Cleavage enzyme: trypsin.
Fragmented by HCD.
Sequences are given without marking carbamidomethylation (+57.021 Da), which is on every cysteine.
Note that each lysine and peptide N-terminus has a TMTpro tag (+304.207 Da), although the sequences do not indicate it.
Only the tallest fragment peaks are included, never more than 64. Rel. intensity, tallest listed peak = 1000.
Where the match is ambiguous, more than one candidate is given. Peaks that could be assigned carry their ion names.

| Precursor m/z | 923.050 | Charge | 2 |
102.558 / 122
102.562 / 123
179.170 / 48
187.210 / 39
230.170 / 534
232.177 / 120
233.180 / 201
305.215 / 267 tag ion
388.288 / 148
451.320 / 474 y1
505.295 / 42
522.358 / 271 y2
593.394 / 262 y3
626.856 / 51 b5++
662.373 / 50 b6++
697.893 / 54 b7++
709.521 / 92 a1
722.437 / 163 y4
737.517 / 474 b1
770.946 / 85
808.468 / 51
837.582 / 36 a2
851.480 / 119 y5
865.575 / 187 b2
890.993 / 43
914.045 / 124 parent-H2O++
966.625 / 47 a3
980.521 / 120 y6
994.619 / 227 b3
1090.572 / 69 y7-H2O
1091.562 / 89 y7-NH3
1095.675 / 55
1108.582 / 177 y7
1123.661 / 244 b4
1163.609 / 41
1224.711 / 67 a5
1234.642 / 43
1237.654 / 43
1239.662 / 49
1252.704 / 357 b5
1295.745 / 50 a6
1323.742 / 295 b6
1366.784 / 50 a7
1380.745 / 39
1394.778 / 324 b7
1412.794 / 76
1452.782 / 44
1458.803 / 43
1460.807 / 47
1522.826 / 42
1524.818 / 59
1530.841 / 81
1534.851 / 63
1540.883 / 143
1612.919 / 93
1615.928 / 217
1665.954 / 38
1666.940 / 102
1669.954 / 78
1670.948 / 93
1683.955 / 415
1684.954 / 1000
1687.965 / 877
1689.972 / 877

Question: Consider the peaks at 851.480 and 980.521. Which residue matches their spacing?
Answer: Gap: 129.041 | Match: glutamate (E) | Residue mass: 129.043

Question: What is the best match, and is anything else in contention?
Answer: KQEEEAAK, 0.99

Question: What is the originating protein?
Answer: GRB10-interacting GYF protein 2 (GIGYF2, Q6Y7W6, Homo sapiens), residues 842 to 849.

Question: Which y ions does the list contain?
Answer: y1, y2, y3, y4, y5, y6 and y7.

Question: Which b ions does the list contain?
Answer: b1, b2, b3, b4, b5, b6 and b7.

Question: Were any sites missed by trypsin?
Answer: 1: after K1.